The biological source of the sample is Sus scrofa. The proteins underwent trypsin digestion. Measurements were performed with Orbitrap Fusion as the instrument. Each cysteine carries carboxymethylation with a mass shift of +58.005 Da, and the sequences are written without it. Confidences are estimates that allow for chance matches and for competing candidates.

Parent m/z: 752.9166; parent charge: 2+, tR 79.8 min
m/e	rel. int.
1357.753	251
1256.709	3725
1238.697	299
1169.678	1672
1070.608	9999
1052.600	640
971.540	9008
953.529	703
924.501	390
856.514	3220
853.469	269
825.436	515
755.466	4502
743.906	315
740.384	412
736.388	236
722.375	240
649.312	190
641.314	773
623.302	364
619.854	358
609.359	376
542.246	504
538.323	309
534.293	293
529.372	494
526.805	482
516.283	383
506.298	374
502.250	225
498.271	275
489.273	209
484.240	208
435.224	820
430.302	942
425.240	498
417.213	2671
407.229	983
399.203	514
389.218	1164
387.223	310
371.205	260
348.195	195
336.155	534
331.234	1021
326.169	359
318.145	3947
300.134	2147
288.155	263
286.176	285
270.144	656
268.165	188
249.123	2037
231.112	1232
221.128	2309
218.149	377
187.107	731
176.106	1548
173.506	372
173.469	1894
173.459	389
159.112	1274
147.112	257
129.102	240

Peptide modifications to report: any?
Modifications to report: none.

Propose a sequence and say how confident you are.
FTSVVDTPEVVLAK
Certainty: near certain, 99%
Other possibilities: nothing close

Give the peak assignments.
* 129.102 = y1-H2O+
* 147.112 = y1+
* 159.112 = int SV-CO
* 187.107 = int SV
* 218.149 = y2+
* 221.128 = a2+
* 231.112 = b2-H2O+
* 249.123 = b2+
* 268.165 = int SVV-H2O
* 270.144 = int TSV-H2O
* 286.176 = int SVV
* 288.155 = int TSV
* 318.145 = b3-H2O+
* 326.169 = int PEV
* 331.234 = y3+
* 336.155 = b3+
* 387.223 = int TSVV
* 407.229 = a4+
* 417.213 = b4-H2O+
* 425.240 = int PEVV
* 430.302 = y4+
* 435.224 = b4+
* 506.298 = a5+
* 516.283 = b5-H2O+
* 526.805 = y10-H2O++
* 529.372 = y5+
* 534.293 = b5+
* 538.323 = int PEVVL
* 609.359 = int PEVVLA
* 619.854 = y12-H2O++
* 649.312 = b6+
* 743.906 = p-H2O++
* 755.466 = y7+
* 856.514 = y8+
* 953.529 = y9-H2O+
* 971.540 = y9+
* 1052.600 = y10-H2O+
* 1070.608 = y10+
* 1169.678 = y11+
* 1238.697 = y12-H2O+
* 1256.709 = y12+
* 1357.753 = y13+

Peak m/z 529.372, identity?
You are looking at y5+ at m/z 529.372, which corresponds to the last 5 residues (VVLAK), charge 1+.

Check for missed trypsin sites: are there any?
No site was missed.

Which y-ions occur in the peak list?
y1, y2, y3, y4, y5, y7, y8, y9, y10, y11, y12 and y13.

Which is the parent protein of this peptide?
Nebulin isoform 3 (A0A481BBQ7), residues 3399 to 3412; the same sequence is also encoded elsewhere (other genes: 20).